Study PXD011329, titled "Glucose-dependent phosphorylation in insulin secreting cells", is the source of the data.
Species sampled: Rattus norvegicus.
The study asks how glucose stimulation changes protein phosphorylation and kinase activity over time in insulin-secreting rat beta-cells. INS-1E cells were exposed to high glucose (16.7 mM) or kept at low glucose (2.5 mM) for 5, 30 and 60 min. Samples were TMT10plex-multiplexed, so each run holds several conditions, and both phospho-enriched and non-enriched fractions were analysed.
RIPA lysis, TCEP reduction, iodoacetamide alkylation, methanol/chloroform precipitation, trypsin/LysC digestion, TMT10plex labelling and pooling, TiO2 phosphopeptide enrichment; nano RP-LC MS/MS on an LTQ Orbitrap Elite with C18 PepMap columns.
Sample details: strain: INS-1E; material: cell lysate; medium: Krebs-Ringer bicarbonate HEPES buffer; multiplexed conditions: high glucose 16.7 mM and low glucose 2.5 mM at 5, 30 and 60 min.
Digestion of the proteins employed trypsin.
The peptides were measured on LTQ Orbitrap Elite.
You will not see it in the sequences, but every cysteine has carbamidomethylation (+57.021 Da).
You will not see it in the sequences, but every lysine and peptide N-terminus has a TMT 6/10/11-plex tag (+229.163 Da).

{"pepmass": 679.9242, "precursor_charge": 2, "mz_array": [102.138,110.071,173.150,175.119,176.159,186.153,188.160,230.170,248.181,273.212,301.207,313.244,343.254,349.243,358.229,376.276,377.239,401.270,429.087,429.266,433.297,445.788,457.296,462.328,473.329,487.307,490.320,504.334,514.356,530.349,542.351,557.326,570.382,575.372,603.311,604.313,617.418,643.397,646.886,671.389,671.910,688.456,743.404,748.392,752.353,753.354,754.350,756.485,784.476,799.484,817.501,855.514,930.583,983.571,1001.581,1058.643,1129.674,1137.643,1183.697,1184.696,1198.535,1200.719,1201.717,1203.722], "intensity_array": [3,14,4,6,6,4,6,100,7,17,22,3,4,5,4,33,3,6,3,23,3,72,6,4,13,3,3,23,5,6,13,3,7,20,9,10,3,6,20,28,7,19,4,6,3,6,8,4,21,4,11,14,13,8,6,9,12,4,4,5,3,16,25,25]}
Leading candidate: AQLELAQK
ID confidence: very high, 99%
Other contenders: none
Modifications: only the fixed ones | Elemental formula: C55[13C]8H109N13[15N]2O17 | Share of listed intensity explained: 52% | Backbone bonds with an ion: 7 of 7 | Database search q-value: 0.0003 | Measured neutral mass: 1357.834 Da
Matched peaks: 230.170 whole tag | 273.212 a1 | 301.207 b1 | 376.276 y1 | 401.270 a2 | 429.266 b2 | 487.307 y2-NH3 | 504.334 y2 | 514.356 a3 | 542.351 b3 | 575.372 y3 | 643.397 a4 | 671.389 b4 | 688.456 y4 | 756.485 a5 | 784.476 b5 | 799.484 y5-H2O | 817.501 y5 | 855.514 b6 | 930.583 y6 | 983.571 b7 | 1058.643 y7